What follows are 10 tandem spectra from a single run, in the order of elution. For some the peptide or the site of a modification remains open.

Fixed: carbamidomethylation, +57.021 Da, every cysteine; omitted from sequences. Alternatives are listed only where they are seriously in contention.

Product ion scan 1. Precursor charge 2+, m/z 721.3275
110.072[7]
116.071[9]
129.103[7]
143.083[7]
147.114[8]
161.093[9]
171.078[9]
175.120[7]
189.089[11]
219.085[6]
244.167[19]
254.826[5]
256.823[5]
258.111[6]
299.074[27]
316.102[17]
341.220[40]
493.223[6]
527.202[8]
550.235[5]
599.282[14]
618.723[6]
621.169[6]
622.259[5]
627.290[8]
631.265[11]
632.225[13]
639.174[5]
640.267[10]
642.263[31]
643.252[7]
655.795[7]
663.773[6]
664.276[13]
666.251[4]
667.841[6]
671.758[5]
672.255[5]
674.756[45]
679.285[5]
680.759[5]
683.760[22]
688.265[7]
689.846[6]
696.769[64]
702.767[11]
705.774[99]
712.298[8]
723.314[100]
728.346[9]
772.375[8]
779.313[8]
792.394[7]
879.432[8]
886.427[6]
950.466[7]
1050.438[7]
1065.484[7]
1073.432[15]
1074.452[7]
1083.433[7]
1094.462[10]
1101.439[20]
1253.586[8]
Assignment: unidentified
Neutral mass: 1440.640 Da

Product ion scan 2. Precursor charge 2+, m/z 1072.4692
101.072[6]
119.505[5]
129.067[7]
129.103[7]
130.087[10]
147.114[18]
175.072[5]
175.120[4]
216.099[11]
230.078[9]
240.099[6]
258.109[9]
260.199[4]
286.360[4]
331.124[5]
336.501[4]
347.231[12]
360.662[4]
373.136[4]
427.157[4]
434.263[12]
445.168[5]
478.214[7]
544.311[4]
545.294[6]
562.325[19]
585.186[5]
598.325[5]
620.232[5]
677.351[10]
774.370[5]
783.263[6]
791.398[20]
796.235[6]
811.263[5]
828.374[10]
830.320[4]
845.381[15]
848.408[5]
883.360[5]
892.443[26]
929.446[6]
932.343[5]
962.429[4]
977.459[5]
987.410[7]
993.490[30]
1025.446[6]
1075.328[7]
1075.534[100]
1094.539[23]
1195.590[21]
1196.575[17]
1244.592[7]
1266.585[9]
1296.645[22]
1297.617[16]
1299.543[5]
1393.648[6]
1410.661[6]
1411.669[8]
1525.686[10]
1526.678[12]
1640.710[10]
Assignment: SSTNNDNN[Deamidated]TTTTTNDQSSIK - 0.55; else SSTNNDN[Deamidated]NTTTTTNDQSSIK - 0.25; else SSTN[Deamidated]NDNNTTTTTNDQSSIK - 0.10
Neutral mass: 2142.924 Da
What each peak is (top candidate):
* 993.490 = y9
* 892.443 = y8
* 1094.539 = y10
* 1296.645 = y12
* 1195.590 = y11
* 791.398 = y7
* 562.325 = y5
* 147.114 = y1
* 347.231 = y3
* 434.263 = y4
* 216.099 = int(TN)
* 130.087 = y1-17
* 677.351 = y6
* 230.078 = int(ND)
* 258.109 = b3-18
* 1411.669 = y13
* 129.103 = y1-18
* 1393.648 = y13-18
* 101.072 = Imm-Q
* 545.294 = y5-17
* 774.370 = y7-17
* 331.124 = int(NN[Deamidated]T)
* 445.168 = int(TNND)
* 175.072 = b2
* 373.136 = b4-17
* 544.311 = y5-18
* 260.199 = y2

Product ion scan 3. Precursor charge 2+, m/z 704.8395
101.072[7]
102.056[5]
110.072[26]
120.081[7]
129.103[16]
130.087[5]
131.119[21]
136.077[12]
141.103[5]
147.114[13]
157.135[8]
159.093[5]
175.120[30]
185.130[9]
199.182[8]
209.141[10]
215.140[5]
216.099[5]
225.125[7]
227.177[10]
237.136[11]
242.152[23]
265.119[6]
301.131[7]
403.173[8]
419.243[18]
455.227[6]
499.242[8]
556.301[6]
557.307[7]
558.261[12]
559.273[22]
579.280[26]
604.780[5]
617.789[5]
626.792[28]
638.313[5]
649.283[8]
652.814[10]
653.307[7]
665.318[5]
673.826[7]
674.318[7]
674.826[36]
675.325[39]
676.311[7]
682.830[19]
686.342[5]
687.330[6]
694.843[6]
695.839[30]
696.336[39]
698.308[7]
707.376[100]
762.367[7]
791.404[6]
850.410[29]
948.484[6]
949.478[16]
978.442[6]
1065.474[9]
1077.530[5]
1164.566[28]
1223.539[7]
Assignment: LAGTSSELSEEER selected as M+1 - 0.90
Modified residues: none
Cleavages seen: 7 of 12
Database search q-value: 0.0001
Neutral mass: 1407.664 Da (M+1 peak)
What each peak is:
* 175.120 = y1
* 242.152 = b3
* 185.130 = b2
* 1065.474 = y9
* 157.135 = a2
* 649.283 = y5
* 762.367 = y6
* 1223.539 = y11
* 978.442 = y8
* 102.056 = Imm-E

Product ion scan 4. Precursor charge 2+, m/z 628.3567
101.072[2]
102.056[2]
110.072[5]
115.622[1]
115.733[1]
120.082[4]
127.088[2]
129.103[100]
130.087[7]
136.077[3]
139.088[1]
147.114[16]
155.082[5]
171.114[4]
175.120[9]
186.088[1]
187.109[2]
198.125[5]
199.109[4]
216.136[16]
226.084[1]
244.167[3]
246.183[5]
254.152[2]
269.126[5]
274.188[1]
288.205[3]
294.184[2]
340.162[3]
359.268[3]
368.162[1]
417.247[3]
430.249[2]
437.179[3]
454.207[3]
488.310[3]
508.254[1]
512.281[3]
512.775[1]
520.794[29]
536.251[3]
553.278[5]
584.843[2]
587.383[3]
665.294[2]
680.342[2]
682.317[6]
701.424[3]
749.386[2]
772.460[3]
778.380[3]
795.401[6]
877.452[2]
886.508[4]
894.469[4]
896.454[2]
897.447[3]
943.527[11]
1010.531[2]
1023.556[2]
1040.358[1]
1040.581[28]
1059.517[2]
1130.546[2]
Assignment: SKPGNANVELVK - 0.99
Modified residues: none
Cleavages seen: 11 of 11
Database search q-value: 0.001
Neutral mass: 1254.699 Da
Cleavage: one end was not made by the enzyme
What each peak is:
* 129.103 = y1-18
* 520.794 = y10(2+)
* 1040.581 = y10
* 147.114 = y1
* 216.136 = b2
* 943.527 = y9
* 130.087 = y1-17
* 155.082 = int(PG)
* 553.278 = int(PGNANV)
* 246.183 = y2
* 269.126 = int(PGN)
* 198.125 = b2-18
* 886.508 = y8
* 199.109 = b2-17
* 512.281 = y10-17(2+)
* 454.207 = int(PGNAN)
* 701.424 = y6
* 488.310 = y4
* 359.268 = y3
* 340.162 = int(PGNA)
* 772.460 = y7
* 897.447 = b9
* 587.383 = y5
* 584.843 = y11(2+)
* 127.088 = int(PG-28)
* 1010.531 = b10
* 1023.556 = y10-17
* 102.056 = Imm-E
* 186.088 = int(NA)

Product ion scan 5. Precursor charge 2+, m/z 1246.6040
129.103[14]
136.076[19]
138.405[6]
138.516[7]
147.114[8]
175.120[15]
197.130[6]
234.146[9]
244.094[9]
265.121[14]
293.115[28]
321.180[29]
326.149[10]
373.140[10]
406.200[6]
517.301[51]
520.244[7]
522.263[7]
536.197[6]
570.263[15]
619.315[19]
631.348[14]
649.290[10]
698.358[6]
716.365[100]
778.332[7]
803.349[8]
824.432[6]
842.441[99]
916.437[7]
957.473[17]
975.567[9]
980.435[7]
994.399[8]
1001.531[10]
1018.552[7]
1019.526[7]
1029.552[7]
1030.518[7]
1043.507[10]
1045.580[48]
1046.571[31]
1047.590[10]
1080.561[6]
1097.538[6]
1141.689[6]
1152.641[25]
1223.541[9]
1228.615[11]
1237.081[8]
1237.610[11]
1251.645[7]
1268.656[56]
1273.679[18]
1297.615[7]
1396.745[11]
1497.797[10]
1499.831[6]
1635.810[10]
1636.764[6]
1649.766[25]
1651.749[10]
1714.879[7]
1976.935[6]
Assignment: YEINEETDTKPTIDPNNPVSSK selected as M+1 - 0.99
Modified residues: none
Cleavages seen: 15 of 21
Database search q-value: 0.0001
Neutral mass: 2491.193 Da (M+1 peak)
What each peak is:
* 842.441 = y8
* 1268.656 = y12
* 517.301 = y5
* 321.180 = y3
* 293.115 = b2
* 1649.766 = b14
* 136.076 = Imm-Y
* 957.473 = y9
* 129.103 = y1-18
* 265.121 = a2
* 631.348 = y6
* 1396.745 = y13
* 373.140 = int(NEE)
* 1497.797 = y14
* 1043.507 = y19(2+)
* 649.290 = b5
* 326.149 = int(PNN)
* 1223.541 = b10
* 234.146 = y2
* 244.094 = int(NE)
* 147.114 = y1
* 994.399 = b8
* 1251.645 = y12-17
* 778.332 = b6
* 520.244 = b4
* 406.200 = b3
* 197.130 = int(PV)
* 824.432 = y8-18

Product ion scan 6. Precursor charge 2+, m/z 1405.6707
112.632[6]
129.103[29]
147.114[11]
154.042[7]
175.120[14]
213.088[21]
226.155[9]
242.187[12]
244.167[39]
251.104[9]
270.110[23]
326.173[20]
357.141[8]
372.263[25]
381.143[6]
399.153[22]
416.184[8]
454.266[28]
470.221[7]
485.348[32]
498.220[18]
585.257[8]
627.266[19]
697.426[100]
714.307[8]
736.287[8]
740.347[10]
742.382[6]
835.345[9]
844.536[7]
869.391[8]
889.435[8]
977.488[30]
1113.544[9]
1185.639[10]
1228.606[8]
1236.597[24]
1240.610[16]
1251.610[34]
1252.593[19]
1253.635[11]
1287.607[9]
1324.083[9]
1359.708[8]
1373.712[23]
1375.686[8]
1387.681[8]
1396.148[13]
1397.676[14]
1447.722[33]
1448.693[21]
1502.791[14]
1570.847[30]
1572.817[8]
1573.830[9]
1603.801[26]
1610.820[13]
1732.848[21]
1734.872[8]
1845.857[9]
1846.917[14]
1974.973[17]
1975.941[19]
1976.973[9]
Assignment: SYSPGDEVELETESTSSNTVPDIKPK selected as M+1 - 0.99
Modified residues: none
Cleavages seen: 14 of 25
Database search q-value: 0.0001
Neutral mass: 2809.327 Da (M+1 peak)
What each peak is:
* 697.426 = y6
* 244.167 = y2
* 485.348 = y4
* 129.103 = y1-18
* 454.266 = int(PDIK)
* 1603.801 = y15
* 372.263 = y3
* 1236.597 = y23(2+)
* 270.110 = int(PGD)
* 1373.712 = y13
* 399.153 = int(PGDE)
* 1732.848 = y16
* 326.173 = int(PDI)
* 627.266 = int(PGDEVE)
* 498.220 = int(PGDEV)
* 1974.973 = y18
* 1502.791 = y14
* 1396.148 = precursor-18(2+)
* 147.114 = y1
* 1185.639 = y11
* 226.155 = y2-18
* 835.345 = b8
* 251.104 = b2
* 357.141 = int(SPGD)
* 736.287 = b7

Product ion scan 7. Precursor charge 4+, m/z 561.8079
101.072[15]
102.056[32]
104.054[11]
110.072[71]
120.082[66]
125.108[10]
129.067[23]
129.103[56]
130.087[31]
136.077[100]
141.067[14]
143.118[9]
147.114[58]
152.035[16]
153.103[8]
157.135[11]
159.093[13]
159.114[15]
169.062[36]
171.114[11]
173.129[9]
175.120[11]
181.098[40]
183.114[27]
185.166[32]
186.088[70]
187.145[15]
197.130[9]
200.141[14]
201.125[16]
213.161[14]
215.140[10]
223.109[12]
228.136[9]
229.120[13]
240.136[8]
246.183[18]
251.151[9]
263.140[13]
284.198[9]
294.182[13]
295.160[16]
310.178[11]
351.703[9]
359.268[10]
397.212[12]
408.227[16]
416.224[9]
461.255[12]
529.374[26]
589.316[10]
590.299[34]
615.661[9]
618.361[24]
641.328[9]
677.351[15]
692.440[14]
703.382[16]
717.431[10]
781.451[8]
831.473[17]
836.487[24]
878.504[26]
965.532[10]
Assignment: GQVLDMDKIQVHPTGLISYK selected as M+2 - 0.90
Modified residues: none
Cleavages seen: 7 of 19
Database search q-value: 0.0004
Neutral mass: 2243.202 Da (M+2 peak)
What each peak is:
* 136.077 = Imm-Y
* 110.072 = Imm-H
* 186.088 = b2
* 147.114 = y1
* 129.103 = y1-18
* 169.062 = b2-17
* 130.087 = y1-17
* 878.504 = y8
* 101.072 = Imm-Q
* 397.212 = y3
* 104.054 = Imm-M
* 310.178 = y2
* 615.661 = y16(3+)
* 284.198 = int(GLI)
* 781.451 = y7

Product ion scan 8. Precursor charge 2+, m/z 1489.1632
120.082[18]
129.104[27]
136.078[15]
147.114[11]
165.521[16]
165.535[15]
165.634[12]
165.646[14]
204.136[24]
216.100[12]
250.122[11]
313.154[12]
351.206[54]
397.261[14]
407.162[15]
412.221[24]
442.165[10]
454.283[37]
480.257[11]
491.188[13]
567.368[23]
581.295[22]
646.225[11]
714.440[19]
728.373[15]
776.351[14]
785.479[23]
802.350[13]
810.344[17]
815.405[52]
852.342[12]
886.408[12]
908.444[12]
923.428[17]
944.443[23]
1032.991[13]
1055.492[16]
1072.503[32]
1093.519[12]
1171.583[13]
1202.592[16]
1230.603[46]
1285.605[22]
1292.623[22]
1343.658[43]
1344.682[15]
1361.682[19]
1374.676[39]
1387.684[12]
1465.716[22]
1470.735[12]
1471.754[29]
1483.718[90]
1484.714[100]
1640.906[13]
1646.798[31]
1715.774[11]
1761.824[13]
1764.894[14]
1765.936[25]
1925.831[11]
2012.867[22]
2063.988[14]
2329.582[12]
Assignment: ITTNYENESYDYPTNVQESFTEFGK selected as M+1 - 0.90; else ITTNYEN[Deamidated]ESYDYPTNVQESFTEFGK - 0.10
Modified residues: none
Cleavages seen: 14 of 24
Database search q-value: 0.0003
Neutral mass: 2976.312 Da (M+1 peak)
What each peak is (top candidate):
* 1484.714 = y13+i
* 1483.718 = y13
* 351.206 = y3
* 815.405 = y7
* 1072.503 = y9
* 1646.798 = y14
* 129.104 = y1-18
* 204.136 = y2
* 412.221 = b4-18
* 944.443 = y8
* 1465.716 = y13-18
* 581.295 = y5
* 1285.605 = y11
* 120.082 = Imm-F
* 1055.492 = y9-17
* 136.078 = Imm-Y
* 407.162 = int(NYE)
* 728.373 = y6
* 1761.824 = y15
* 1171.583 = y10
* 313.154 = int(PTN)
* 480.257 = y4
* 147.114 = y1
* 442.165 = int(YDY)

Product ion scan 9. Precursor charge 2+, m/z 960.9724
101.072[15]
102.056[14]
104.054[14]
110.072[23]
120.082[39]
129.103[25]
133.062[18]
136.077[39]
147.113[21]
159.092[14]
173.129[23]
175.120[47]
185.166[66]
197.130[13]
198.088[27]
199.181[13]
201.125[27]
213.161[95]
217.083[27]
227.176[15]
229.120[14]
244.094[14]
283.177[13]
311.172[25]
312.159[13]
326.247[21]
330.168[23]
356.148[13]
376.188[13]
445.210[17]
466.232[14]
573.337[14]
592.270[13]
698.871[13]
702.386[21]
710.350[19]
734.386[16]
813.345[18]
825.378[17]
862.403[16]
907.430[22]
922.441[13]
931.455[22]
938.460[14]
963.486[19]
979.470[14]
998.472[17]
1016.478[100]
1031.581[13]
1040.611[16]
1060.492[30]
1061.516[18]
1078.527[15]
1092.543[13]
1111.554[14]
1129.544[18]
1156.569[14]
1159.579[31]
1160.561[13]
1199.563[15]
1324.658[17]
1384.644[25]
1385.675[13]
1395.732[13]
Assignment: SEIFDVTIPGPVDTMN[Deamidated]GK - 0.65
Neutral mass: 1919.930 Da
What each peak is:
* 1016.478 = y10
* 120.082 = Imm-F
* 217.083 = b2
* 129.103 = y1-18
* 330.168 = b3
* 147.113 = y1
* 998.472 = y10-18
* 862.403 = y8
* 102.056 = Imm-E
* 1111.554 = y11-18
* 466.232 = int(PGPVD)
* 104.054 = Imm-M
* 592.270 = b5
* 376.188 = int(IFD)
* 312.159 = b3-18

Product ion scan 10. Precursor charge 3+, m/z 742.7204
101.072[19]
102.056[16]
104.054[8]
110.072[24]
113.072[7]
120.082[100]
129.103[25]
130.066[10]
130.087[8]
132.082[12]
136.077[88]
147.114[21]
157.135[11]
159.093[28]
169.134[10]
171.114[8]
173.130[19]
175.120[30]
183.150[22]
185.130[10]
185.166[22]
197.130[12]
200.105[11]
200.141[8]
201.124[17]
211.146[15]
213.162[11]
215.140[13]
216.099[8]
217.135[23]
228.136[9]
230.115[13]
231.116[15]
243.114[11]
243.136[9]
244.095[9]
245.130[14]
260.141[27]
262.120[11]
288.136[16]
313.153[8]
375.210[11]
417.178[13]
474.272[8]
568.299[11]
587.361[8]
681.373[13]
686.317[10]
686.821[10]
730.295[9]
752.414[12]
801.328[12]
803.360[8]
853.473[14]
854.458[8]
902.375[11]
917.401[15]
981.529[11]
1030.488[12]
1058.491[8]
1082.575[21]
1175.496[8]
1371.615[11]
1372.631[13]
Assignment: VPFESNENLITQTALYVMR selected as M+1 - 0.99
Modified residues: none
Cleavages seen: 11 of 18
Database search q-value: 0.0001
Neutral mass: 2225.139 Da (M+1 peak)
What each peak is:
* 120.082 = Imm-F
* 136.077 = Imm-Y
* 175.120 = y1
* 1082.575 = y9
* 101.072 = Imm-Q
* 102.056 = Imm-E
* 917.401 = b8
* 853.473 = y7
* 681.373 = y5
* 752.414 = y6
* 1030.488 = b9
* 197.130 = b2
* 568.299 = y4
* 981.529 = y8
* 169.134 = a2
* 803.360 = b7
* 104.054 = Imm-M

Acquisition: The material is from Candida albicans. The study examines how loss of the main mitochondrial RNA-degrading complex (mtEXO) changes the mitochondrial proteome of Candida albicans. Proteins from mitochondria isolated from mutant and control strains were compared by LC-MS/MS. Recorded for this sample: material: isolated mitochondria; extract: FASP trypsin digest. The digest was prepared with trypsin. The spectra come from LTQ Orbitrap Elite, and fragmentation was by HCD.